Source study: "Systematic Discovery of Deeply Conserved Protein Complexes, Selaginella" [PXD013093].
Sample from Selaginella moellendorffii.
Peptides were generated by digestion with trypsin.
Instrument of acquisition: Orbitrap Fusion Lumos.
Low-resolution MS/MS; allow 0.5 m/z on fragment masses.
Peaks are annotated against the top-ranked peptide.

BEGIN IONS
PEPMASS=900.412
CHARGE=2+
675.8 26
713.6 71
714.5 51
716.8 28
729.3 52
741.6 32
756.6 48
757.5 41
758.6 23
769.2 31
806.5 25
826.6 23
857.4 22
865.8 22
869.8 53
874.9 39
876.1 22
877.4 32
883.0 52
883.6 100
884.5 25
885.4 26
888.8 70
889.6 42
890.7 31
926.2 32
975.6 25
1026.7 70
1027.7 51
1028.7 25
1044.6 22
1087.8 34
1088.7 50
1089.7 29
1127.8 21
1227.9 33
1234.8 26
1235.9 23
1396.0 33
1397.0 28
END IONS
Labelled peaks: 713.6: y5 | 826.6: y6 | 1026.7: y8 | 741.6: y13++ | 1087.8: b10 | 1234.8: b11 | 1027.7: y8 iso1 | 1235.9: b11 iso1
Peptide candidates:
1. (+42.01)-M(+15.99)ESPATVEAIFEDFR - 90%
Modifications: acetylation on the N-terminus and oxidation on M1 | Elemental formula: C79H118N18O28S | Calculated monoisotopic mass: 1798.8084 Da | Matched intensity: 22% | Bonds covered: 5 of 14 | Observed mass: 1798.809 Da